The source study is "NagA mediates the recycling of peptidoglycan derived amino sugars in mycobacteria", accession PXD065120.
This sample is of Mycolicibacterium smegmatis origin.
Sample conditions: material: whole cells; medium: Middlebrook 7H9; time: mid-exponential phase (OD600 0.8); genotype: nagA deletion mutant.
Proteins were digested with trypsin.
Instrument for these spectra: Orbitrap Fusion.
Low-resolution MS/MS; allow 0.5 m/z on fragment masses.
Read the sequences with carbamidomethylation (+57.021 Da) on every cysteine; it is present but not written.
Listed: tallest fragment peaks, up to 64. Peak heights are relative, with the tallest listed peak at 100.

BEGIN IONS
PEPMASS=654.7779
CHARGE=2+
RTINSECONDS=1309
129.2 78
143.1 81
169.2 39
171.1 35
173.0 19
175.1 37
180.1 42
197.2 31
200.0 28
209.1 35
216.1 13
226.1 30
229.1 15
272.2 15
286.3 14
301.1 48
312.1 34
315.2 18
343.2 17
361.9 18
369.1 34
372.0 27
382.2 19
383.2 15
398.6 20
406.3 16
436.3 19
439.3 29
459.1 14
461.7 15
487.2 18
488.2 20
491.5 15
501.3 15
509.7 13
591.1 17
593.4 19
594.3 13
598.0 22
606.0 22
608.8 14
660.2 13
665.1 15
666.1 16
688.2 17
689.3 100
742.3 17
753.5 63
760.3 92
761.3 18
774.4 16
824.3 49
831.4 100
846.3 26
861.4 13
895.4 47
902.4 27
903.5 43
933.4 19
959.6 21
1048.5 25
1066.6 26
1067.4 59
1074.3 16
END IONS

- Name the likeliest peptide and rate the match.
  GLDGAAASDDM[Oxidation]NR
Match probability: 99%

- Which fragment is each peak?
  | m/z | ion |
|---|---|
| 175.1 | y1 |
| 436.3 | y3 |
| 666.1 | y5 |
| 753.5 | y6 |
| 824.3 | y7 |
| 895.4 | y8 |
| 171.1 | b2 |
| 286.3 | b3 |
| 343.2 | b4 |
| 143.1 | a2 |
| 315.2 | a4 |

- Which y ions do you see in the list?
  y1, y3, y5, y6, y7 and y8.

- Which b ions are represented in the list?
  b2, b3 and b4.